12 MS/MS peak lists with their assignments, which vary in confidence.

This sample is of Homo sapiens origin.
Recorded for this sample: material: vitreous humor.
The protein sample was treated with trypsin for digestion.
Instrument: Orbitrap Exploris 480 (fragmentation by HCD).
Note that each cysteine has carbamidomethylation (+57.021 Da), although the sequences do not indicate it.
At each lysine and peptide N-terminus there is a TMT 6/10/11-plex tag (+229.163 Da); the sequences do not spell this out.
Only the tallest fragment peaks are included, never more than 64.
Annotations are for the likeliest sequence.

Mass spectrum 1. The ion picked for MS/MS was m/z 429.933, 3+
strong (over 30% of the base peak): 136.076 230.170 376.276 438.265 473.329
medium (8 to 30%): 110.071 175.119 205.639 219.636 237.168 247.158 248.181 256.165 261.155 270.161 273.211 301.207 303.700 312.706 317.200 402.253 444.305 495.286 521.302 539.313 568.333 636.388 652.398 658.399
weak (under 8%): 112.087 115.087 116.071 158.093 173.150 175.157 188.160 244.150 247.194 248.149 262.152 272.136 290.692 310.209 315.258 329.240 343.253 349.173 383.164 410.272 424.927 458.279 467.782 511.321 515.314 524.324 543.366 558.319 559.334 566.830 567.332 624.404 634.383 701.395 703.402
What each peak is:
  376.276 y1
  473.329 y2
  237.168 y2++
  636.388 y3
  301.207 b1
  438.265 b2
  219.636 b2++
  539.313 b3
  270.161 b3++
  652.398 b4
  521.302 b3-H2O
  261.155 b3-H2O++
  634.383 b4-H2O
  273.211 a1
  410.272 a2
  511.321 a3
  624.404 a4
  110.071 imm(H)
  136.076 imm(Y)
  230.170 intact tag
Potential peptides: {"AHTLYPK": "fairly high", "AHTIYPK": "very low"}
Leucine and isoleucine cannot be told apart here.
Modifications: only the fixed ones
Residues the ladder does not order: none

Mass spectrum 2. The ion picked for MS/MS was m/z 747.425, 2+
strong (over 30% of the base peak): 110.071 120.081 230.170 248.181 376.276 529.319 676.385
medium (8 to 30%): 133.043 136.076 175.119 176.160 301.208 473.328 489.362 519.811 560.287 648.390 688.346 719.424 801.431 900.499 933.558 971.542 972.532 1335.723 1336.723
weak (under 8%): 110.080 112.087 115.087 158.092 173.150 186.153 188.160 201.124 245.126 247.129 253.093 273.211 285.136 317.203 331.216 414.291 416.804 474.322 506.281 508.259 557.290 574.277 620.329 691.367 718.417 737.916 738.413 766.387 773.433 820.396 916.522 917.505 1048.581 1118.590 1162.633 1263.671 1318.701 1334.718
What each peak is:
  175.119 y1
  933.558 y8
  1048.581 y9
  1162.633 y10
  331.216 b1
  560.287 b3
  688.346 b4
  801.431 b5
  900.499 b6
  971.542 b7
  1118.590 b8
  1318.701 b10
  158.092 y1-NH3
  245.126 y2-NH3
  916.522 y8-NH3
  773.433 a5
  737.916 prec-H2O++
  738.413 prec-NH3++
  112.087 imm(R-NH3)
  120.081 imm(F)
  230.170 intact tag
Potential peptides: {"TNDQLVAFLSR as its M+1 isotope": "high"}
Modifications: only the fixed ones
From protein: Xylosyltransferase 1 (XYLT1, Q86Y38)
Taxon: Homo sapiens
Residues the ladder does not order: L9-S10

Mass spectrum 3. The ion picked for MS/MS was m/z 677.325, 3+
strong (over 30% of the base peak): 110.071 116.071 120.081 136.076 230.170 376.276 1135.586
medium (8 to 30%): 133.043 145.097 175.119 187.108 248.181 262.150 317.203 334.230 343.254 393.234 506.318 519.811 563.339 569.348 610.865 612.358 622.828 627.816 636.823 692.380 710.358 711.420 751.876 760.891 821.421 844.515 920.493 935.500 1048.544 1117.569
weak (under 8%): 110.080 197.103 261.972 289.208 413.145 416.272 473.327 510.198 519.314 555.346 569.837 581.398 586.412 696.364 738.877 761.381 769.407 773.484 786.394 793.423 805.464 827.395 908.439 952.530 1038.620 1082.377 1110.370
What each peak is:
  116.071 y1
  187.108 y2
  510.198 y4
  393.234 b1
  506.318 b2
  563.339 b3
  692.380 b4
  805.464 b5
  920.493 b6
  1048.544 b7
  1135.586 b8
  636.823 b9++
  710.358 b10++
  760.891 b11++
  1117.569 b8-H2O
  627.816 b9-H2O++
  751.876 b11-H2O++
  110.071 imm(H)
  120.081 imm(F)
  133.043 imm(C(cam))
  136.076 imm(Y)
  230.170 intact tag
Potential peptides: {"YIGELDQSHFTCYAP": "high"}
Modifications: only the fixed ones
From protein: Leucine-rich repeat-containing protein 4B (LRRC4B, Q9NT99)
Taxon: Homo sapiens
Specificity: one end was not made by the enzyme
Residues the ladder does not order: C12-Y13

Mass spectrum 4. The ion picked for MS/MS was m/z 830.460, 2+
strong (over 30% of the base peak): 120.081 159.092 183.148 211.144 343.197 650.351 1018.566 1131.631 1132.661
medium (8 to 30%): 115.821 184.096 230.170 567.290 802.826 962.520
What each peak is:
  343.197 y3
  650.351 b3
  1018.566 b7
  1131.631 b8
  183.148 internal PL-CO
  211.144 internal PL
  120.081 imm(F)
  159.092 imm(W)
  230.170 intact tag
Potential peptides: {"FICPLTGLWPIN": "medium"}

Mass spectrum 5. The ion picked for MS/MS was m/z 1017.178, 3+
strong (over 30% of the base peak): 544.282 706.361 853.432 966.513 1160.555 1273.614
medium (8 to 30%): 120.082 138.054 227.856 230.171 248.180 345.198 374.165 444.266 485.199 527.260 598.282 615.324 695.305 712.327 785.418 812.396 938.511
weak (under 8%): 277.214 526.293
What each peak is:
  544.282 y5
  615.324 y6
  785.418 y8
  1160.555 y11
  1273.614 y12
  345.198 b1
  444.266 b2
  706.361 b4
  853.432 b5
  966.513 b6
  527.260 y5-NH3
  485.199 internal PGSDQ
  598.282 internal PGSDQL
  120.082 imm(F)
  230.171 intact tag
Potential peptides: {"DVFDFIPGSDQLNVISCQGLAPSQGR": "fairly high"}
Modifications: only the fixed ones
From protein: Collagen alpha-1(VI) chain (COL6A1, P12109)
Taxon: Homo sapiens
Residues the ladder does not order: F3-D4, P7-V14, S16-Q18, G19-L20, P22-R26

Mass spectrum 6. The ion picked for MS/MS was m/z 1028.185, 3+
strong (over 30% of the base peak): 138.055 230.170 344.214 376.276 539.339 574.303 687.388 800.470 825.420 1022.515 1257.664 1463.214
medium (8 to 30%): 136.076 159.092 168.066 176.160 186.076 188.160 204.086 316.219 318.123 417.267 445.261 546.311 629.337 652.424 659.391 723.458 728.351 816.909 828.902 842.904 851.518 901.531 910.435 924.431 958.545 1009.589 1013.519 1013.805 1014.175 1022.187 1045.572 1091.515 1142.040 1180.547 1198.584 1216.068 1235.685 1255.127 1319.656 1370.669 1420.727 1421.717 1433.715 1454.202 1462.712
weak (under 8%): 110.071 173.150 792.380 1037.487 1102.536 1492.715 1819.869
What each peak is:
  376.276 y1
  539.339 y2
  652.424 y3
  723.458 y4
  851.518 y5
  1009.589 y7
  1257.664 y9
  629.337 y9++
  1420.727 y10
  825.420 y12++
  1091.515 y17++
  1142.040 y18++
  1198.584 y19++
  1255.127 y20++
  1319.656 y21++
  344.214 b1
  445.261 b2
  574.303 b3
  687.388 b4
  800.470 b5
  958.545 b7
  1045.572 b8
  1433.715 b11
  816.909 y12-NH3++
  316.219 a1
  417.267 a2
  546.311 a3
  659.391 a4
  1022.187 prec-H2O+++
  1022.515 prec-NH3+++
  136.076 imm(Y)
  159.092 imm(W)
  230.170 intact tag
Potential peptides: {"NTEILTGSWSDQTYPEGTQAIYK with a sodium ion in place of a proton (+21.982 Da); the site is not settled": "fairly high"}
From protein: Complement factor H (CFH, P08603)
Taxon: Homo sapiens

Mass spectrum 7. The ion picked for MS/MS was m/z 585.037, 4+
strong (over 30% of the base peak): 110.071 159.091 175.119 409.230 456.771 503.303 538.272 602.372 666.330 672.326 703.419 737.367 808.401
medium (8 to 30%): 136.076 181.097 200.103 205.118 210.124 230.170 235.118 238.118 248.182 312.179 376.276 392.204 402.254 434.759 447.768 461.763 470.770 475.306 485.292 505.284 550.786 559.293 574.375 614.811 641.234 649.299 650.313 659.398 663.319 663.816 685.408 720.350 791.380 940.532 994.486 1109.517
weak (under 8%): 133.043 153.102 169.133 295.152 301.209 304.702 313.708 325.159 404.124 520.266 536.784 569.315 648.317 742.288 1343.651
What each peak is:
  175.119 y1
  312.179 y2
  409.230 y3
  205.118 y3++
  538.272 y4
  666.330 y5
  737.367 y6
  808.401 y7
  994.486 y8
  1109.517 y9
  301.209 b1
  402.254 b2
  503.303 b3
  602.372 b4
  703.419 b5
  940.532 b8
  1343.651 b11
  295.152 y2-NH3
  392.204 y3-NH3
  520.266 y4-H2O
  648.317 y5-H2O
  649.299 y5-NH3
  325.159 y5-NH3++
  720.350 y6-NH3
  791.380 y7-NH3
  485.292 b3-H2O
  685.408 b5-H2O
  475.306 a3
  574.375 a4
  153.102 internal T(-h2o)P-CO
  181.097 internal T(-h2o)P
  200.103 internal AQ
  235.118 internal PH
  238.118 internal GT(-h2o)P
  404.124 internal CQD
  110.071 imm(H)
  133.043 imm(C(cam))
  159.091 imm(W)
  230.170 intact tag
Potential peptides: {"ATTVTGT(-h2o)PCQDWAAQEPHR": "medium", "ATTVT(-h2o)GTPCQDWAAQEPHR": "very low"}
The peaks do not settle the modification site.
From protein: Plasminogen (PLG, P00747)
Taxon: Homo sapiens

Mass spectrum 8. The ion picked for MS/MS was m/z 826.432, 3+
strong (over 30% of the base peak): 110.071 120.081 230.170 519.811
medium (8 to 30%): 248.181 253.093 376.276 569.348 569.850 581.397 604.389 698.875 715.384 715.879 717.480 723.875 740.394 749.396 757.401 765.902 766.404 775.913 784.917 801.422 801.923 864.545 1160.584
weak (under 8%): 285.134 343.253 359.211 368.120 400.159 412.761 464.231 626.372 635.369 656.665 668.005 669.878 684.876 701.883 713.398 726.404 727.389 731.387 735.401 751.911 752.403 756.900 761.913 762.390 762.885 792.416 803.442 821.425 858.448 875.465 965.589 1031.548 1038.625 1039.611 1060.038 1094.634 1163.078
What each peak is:
  376.276 y1
  626.372 y3
  713.398 y4
  723.875 y10++
  1060.038 y16++
  359.211 b1
  803.442 b5
  1031.548 b7
  230.170 intact tag
Potential peptides: {"ELTTEIDNNIEQISSYK + a sodium ion in place of a proton (+21.982 Da) (site open)": "low"}

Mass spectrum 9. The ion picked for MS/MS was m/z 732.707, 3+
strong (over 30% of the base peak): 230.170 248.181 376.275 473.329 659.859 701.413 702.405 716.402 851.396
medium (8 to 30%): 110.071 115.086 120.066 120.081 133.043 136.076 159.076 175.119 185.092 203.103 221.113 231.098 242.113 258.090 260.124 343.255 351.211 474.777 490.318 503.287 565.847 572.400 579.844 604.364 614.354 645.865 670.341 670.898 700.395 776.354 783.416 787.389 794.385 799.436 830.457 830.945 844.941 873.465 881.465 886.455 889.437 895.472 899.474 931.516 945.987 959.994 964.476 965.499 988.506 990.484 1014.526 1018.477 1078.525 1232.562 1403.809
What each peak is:
  120.066 y1
  221.113 y2
  474.777 b6++
  579.844 b8++
  659.859 b9++
  716.402 b10++
  844.941 b12++
  895.472 b13++
  959.994 b14++
  988.506 b15++
  203.103 y2-H2O
  260.124 y3-H2O
  931.516 b6-NH3
  886.455 b13-H2O++
  133.043 imm(C(cam))
  136.076 imm(Y)
  230.170 intact tag
Potential peptides: {"YGQTIRPICLPCTEGTT": "high"}
Modifications: only the fixed ones
From protein: Complement factor B (CFB, P00751)
Taxon: Homo sapiens
Specificity: one end was not made by the enzyme
Residues the ladder does not order: Y1-R6, P7-I8, P11-C12

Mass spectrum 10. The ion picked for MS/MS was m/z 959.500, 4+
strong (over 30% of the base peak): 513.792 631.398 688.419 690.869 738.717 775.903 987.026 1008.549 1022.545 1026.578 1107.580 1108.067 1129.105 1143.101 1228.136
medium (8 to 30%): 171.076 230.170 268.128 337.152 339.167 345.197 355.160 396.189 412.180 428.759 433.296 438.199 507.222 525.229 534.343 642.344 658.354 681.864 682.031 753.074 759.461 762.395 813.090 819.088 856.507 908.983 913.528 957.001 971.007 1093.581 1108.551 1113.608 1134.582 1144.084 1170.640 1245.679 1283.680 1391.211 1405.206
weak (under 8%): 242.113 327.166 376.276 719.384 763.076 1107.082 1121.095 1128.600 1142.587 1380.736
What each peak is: none made
Potential peptides: no confident match

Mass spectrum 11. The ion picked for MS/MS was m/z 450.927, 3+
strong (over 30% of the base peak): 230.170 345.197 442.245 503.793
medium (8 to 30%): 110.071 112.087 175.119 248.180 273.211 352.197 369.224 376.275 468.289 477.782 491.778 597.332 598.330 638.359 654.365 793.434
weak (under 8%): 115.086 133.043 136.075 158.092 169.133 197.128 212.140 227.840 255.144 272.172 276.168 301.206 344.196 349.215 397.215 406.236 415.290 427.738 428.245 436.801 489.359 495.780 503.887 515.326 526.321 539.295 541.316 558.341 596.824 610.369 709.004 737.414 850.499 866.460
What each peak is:
  175.119 y1
  272.172 y2
  369.224 y3
  468.289 y4
  597.332 y5
  503.793 y9++
  345.197 b1
  442.245 b2
  541.316 b3
  349.215 b4++
  491.778 b7++
  158.092 y1-NH3
  255.144 y2-NH3
  352.197 y3-NH3
  793.434 y7-NH3
  397.215 y7-NH3++
  737.414 b5-NH3
  866.460 b6-NH3
  169.133 internal PV-CO
  197.128 internal PV
  539.295 internal PVRGE
  638.359 internal PVRGEV
  112.087 imm(R-NH3)
  230.170 intact tag
Potential peptides: {"DPVRGEVPPR": "high"}
Modifications: only the fixed ones
From protein: Hemopexin (HPX, P02790)
Taxon: Homo sapiens
Specificity: one end was not made by the enzyme
Residues the ladder does not order: none

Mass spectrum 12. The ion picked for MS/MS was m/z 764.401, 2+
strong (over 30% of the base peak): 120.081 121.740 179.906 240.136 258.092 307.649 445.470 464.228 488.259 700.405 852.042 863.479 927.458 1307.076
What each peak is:
  927.458 y7
  488.259 b2
  700.405 b4
  863.479 b5
Potential peptides: {"EEIVYLPCIY": "medium"}